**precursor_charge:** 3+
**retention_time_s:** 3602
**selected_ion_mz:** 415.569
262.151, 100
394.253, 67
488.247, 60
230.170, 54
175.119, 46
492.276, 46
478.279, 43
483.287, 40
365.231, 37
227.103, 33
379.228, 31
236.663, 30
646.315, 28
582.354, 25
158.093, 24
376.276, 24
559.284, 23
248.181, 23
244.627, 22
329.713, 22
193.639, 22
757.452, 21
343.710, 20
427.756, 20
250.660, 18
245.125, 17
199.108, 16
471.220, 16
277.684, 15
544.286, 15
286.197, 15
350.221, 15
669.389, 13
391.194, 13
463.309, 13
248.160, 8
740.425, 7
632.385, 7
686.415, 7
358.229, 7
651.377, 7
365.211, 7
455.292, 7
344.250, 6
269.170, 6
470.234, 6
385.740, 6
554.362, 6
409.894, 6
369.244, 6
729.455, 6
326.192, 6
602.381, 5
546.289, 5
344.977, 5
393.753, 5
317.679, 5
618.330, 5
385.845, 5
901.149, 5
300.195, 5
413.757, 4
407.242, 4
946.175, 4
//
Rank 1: [TMT6plex]-RNVSAPESR
Match probability: 99%
Modifications: a TMT 6/10/11-plex tag on the N-terminus | Elemental formula: C48[13C]4H90N17[15N]O17 | Monoisotopic mass: 1243.6836 Da | Intensity explained: 62% | Bonds covered: 8 of 8 | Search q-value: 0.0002 | From protein: Large ribosomal subunit protein mL44 (MRPL44, Q9H9J2) | Protein positions: 248-256 | Taxon: Homo sapiens | Precursor neutral mass: 1243.685 Da | Residues the ladder does not order: none
Interpreted peaks:
- y1-17, 158.09
- y1, 175.12
- b1^2, 193.64
- internal PE-28, 199.11
- internal PE, 227.10
- whole tag, 230.17
- y4^2, 244.63
- y2-17, 245.13
- b2^2, 250.66
- y2, 262.15
- b3^2, 300.20
- b4^2, 343.71
- b5^2, 379.23
- y3, 391.19
- p-17^3, 409.89
- b6^2, 427.76
- y4-18, 470.23
- y4-17, 471.22
- b2-17, 483.29
- y4, 488.25
- b7^2, 492.28
- y5, 559.28
- b3-17, 582.35
- y6, 646.32
- b4-17, 669.39
- b4, 686.42
- a5, 729.46
- b5-17, 740.43
- b5, 757.45

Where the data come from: The biological source of the sample is Homo sapiens. Sample details: material: lung tissue; clinical group: never-smoker lung adenocarcinoma without EGFR or ALK alteration; extract: tryptic peptides, high-pH reversed-phase fraction, global proteome; fraction: 19. Enzymatic digestion was performed using trypsin. Acquisition details: instrument Q Exactive, fragmentation HCD.